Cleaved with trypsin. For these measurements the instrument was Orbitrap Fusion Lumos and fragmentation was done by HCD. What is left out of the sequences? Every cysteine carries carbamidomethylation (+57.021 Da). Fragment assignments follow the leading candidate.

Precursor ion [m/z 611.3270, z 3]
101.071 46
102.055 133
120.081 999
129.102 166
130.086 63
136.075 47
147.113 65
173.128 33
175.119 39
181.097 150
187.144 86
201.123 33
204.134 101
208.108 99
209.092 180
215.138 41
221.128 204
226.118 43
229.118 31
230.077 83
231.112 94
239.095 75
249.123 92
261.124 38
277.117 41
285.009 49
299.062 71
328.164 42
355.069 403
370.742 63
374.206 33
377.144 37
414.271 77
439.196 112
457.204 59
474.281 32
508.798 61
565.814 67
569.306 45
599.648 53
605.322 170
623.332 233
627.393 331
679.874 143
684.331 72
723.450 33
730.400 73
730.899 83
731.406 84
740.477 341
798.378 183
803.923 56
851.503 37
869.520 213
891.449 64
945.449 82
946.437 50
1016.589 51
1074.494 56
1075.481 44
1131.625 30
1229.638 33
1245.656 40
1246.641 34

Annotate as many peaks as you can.
  147.113 y1 +K
  204.134 y2 +G
  414.271 y4 +PL
  627.393 y6 +GR
  740.477 y7 +I
  370.742 y7^2+
  869.520 y8 +E
  1016.589 y9 +F
  508.798 y9^2+
  565.814 y10^2+ +N
  1245.656 y11 +D
  623.332 y11^2+
  679.874 y12^2+ +I
  730.400 y13^2+ +T
  226.118 b2 +QP
  129.102 y1-18
  130.086 y1-17
  723.450 y7-17
  851.503 y8-18
  208.108 b2-18
  209.092 b2-17
  457.204 b4-17
  569.306 b5-18
  684.331 b6-18
  798.378 b7-18
  945.449 b8-18
  946.437 b8-17
  1074.494 b9-18
  1075.481 b9-17
  101.071 a1
  605.322 parent-18^3+
  187.144 int(TI-28)
  201.123 int(ID-28)
  215.138 int(TI)
  221.128 int(FT-28)
  229.118 int(ID)
  230.077 int(DN)
  231.112 int(FT-18)
  249.123 int(FT)
  277.117 int(FE)
  377.144 int(DNF)
  102.055 imm. E
  120.081 imm. F
  730.899 y13^2+ iso1
  731.406 y13^2+ iso2

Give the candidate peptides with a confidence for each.
QPFTIDNFEIGRPLGK, 0.99

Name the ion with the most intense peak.
That's imm. F at m/z 120.081, in other words the immonium ion of phenylalanine.

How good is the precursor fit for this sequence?
The calculated m/z is 611.3282, so the error is -2.0 ppm.

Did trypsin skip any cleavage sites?
No missed sites.

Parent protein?
Aurora kinase B (Aurkb, O70126), residues 75 to 90.